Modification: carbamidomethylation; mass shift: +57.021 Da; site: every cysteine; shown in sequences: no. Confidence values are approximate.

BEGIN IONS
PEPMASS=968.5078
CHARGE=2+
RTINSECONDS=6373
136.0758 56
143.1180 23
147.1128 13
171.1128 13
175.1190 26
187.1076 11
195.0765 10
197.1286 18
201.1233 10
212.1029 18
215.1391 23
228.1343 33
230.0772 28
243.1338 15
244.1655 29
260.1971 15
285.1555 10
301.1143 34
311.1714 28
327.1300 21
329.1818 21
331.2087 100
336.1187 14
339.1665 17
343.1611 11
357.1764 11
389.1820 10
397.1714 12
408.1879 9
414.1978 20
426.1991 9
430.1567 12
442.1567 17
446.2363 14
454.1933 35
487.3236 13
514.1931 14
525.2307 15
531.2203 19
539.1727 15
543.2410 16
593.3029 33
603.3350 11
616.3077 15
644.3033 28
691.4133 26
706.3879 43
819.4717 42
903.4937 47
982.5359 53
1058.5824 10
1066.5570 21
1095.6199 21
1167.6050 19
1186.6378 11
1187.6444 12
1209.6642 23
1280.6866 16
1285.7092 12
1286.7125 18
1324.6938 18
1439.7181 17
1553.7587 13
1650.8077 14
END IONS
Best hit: EINDALLTYPDGFNILK
Est. probability: 99%
Other possibilities: -
Mods: none
Precursor mass error: +1.1 ppm
Bond coverage: 11 of 16
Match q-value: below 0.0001
Order taken from the database: E1-I2, D4-A5, P10-D11, G12-F13, N14-I15
Identified fragments:
147.1128 y1 +K
260.1971 y2 +L
487.3236 y4 +NI
691.4133 y6 +GF
903.4937 y8 +PD
1066.5570 y9 +Y
1167.6050 y10 +T
1280.6866 y11 +L
243.1338 b2 +EI
357.1764 b3 +N
543.2410 b5 +DA
339.1665 b3-H2O
454.1933 b4-H2O
525.2307 b5-H2O
215.1391 a2
329.1818 a3
301.1143 int(NDA)
343.1611 int(IND)
414.1978 int(INDA)
531.2203 int(PDGFN)
644.3033 int(PDGFNI)
136.0758 immonium Y

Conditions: The origin of the sample is Staphylococcus aureus. enzyme=trypsin. Spectra were acquired on Q Exactive HF.